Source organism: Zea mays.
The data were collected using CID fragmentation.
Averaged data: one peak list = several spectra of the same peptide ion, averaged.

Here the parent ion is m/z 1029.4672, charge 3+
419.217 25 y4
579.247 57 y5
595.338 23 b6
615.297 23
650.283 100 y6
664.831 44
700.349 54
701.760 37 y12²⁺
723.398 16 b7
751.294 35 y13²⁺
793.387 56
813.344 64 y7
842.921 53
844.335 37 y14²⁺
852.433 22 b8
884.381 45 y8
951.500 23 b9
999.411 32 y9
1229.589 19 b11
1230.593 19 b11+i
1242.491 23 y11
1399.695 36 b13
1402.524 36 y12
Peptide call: ILGPDVQEVDYVAWVC[Carbamidomethyl]DQDAYAC[Carbamidomethyl]SGQK
ID confidence: confident, 99%
Next best: n/a
Modified residues: carbamidomethylation on C16 and carbamidomethylation on C23
Formula: C134H200N34O46S2
Intensity explained: 74%
Order taken from the database: I1-V6, D10-Y11, V12-A13, D17-Q18, S24-K27